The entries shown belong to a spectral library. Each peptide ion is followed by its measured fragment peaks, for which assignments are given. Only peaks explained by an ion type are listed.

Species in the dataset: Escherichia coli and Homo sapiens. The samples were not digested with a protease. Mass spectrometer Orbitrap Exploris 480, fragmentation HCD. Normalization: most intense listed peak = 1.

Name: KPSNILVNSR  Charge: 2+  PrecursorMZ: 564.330
[157.097,0.03] (int(PS-CO))
[158.092,0.01] (y1-NH3)
[175.120,0.05] (y1)
[185.092,0.05] (int(PS))
[202.082,0.02] (int(SN))
[208.145,0.03] (b2-H2O)
[209.128,0.06] (b2-NH3)
[226.155,0.18] (b2)
[245.125,0.01] (y2-NH3)
[262.151,0.02] (y2)
[281.125,0.02] (int(PSN-H2O))
[295.176,0.01] (b3-H2O)
[299.135,0.07] (int(PSN))
[313.187,0.02] (b3)
[315.168,0.01] (int(SNI))
[359.167,0.02] (y3-NH3)
[376.194,0.06] (y3)
[410.202,0.04] (b4-NH3)
[412.219,0.06] (int(PSNI))
[475.263,0.13] (y4)
[491.279,0.02] (y9-H2O(2+))
[491.772,0.03] (y9-NH3(2+))
[500.283,0.20] (y9(2+))
[512.320,0.03] (a5)
[523.288,0.03] (b5-NH3)
[525.304,0.03] (int(PSNIL))
[540.315,0.04] (b5)
[555.326,0.21] (prec-H2O(2+))
[555.821,0.32] (prec-NH3(2+))
[571.320,0.01] (y5-NH3)
[588.347,0.33] (y5)
[624.374,0.02] (int(PSNILV))
[636.378,0.01] (b6-NH3)
[653.398,0.02] (b6)
[701.430,0.14] (y6)
[752.466,0.03] (b7)
[798.445,0.02] (y7-NH3)
[815.474,0.22] (y7)
[866.502,0.01] (b8)
[884.495,0.08] (y8-H2O)
[902.506,0.56] (y8)
[981.544,0.03] (y9-H2O)
[982.539,0.05] (y9-NH3)
[999.558,1.00] (y9)
Confidence: high, 99%

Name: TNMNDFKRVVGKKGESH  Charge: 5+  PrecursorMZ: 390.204
[110.071,0.40] (imm. H)
[120.081,0.33] (imm. F)
[156.076,0.46] (y1)
[198.087,0.08] (b2-H2O)
[216.098,0.28] (b2)
[225.098,0.07] (y2-H2O)
[243.107,0.18] (y2)
[270.622,0.08] (y5-NH3(2+))
[279.135,0.13] (y5(2+))
[366.209,0.15] (y10(3+))
[371.692,0.15] (y7(2+))
[408.910,0.35] (y11(3+))
[421.226,0.10] (y8(2+))
[429.174,0.36] (y4)
[470.758,0.07] (y9(2+))
[496.276,0.47] (y13(3+))
[534.290,1.00] (y14(3+))
[557.268,0.19] (y5)
[577.969,0.19] (y15(3+))
[612.857,0.08] (y11(2+))
[686.387,0.16] (y12(2+))
[742.377,0.18] (y7)
[743.909,0.09] (y13(2+))
Confidence: high, 99%

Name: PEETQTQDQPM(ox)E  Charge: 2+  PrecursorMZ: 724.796
[148.060,0.02] (y1)
[199.108,0.05] (a2)
[212.103,0.01] (int(TQ-H2O))
[217.102,0.01] (int(PM(ox)-CO))
[227.103,0.10] (b2)
[230.114,0.03] (int(TQ))
[231.096,0.04] (y2-CH4SO)
[244.094,0.03] (int(QD))
[245.096,0.25] (int(PM(ox)))
[259.092,0.02] (int(EE))
[277.085,0.02] (y2-H2O)
[295.096,0.16] (y2)
[328.151,0.15] (a3)
[341.146,0.03] (int(DQP))
[345.140,0.01] (int(TQD))
[356.146,0.13] (b3)
[372.150,0.02] (int(QDQ))
[374.138,0.06] (y3-H2O)
[392.149,1.00] (y3)
[439.182,0.06] (b4-H2O)
[457.192,0.08] (b4)
[473.197,0.03] (int(QTQD))
[502.197,0.02] (y4-H2O)
[567.242,0.05] (b5-H2O)
[585.251,0.11] (b5)
[668.288,0.07] (b6-H2O)
[686.302,0.06] (b6)
[692.793,0.02] (prec-CH4SO(2+))
[796.347,0.03] (b7-H2O)
[814.356,0.06] (b7)
[911.374,0.06] (b8-H2O)
[912.366,0.03] (b8-NH3)
[928.403,0.03] (y8-CH4SO)
[929.386,0.12] (b8)
[1039.428,0.08] (b9-H2O)
[1057.443,0.13] (b9)
Confidence: high, 99%

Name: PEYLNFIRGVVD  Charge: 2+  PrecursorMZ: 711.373
[120.081,0.67] (imm. F)
[136.076,1.00] (imm. Y)
[199.108,0.61] (a2)
[227.103,0.84] (b2)
[390.167,0.39] (b3)
[545.304,0.10] (y5)
[545.787,0.13] (b9(2+))
[595.323,0.06] (b10(2+))
[658.392,0.17] (y6)
[919.501,0.60] (y8)
[1032.585,0.38] (y9)
[1090.574,0.07] (b9)
[1189.644,0.07] (b10)
[1195.649,0.55] (y10)
[1324.691,0.24] (y11)
Confidence: high, 99%

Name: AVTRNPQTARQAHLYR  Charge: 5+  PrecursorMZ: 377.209
[110.071,0.48] (imm. H)
[112.087,0.04] (imm. R-NH3)
[136.076,0.06] (imm. Y)
[143.118,1.00] (a2)
[171.113,0.22] (b2)
[175.119,0.19] (y1)
[294.668,0.10] (y4(2+))
[321.157,0.05] (y2-NH3)
[338.182,0.38] (y2)
[372.199,0.41] (int(TRN))
[372.540,0.13] (y9(3+))
[415.224,0.04] (y10(3+))
[428.260,0.05] (b4)
[447.576,0.24] (y11(3+))
[451.267,0.66] (y3)
[463.753,0.06] (y7-NH3(2+))
[471.267,0.13] (int(VTRN))
[507.783,0.20] (y8(2+))
[537.623,0.10] (y13(3+))
[542.306,0.08] (b5)
[549.798,0.12] (y9-NH3(2+))
[558.307,0.71] (y9(2+))
[571.309,0.39] (y14(3+))
[588.328,0.13] (y4)
[612.338,0.08] (b11(2+))
[613.820,0.14] (y10-NH3(2+))
[622.337,0.22] (y10(2+))
[670.865,0.05] (y11(2+))
Confidence: high, 99%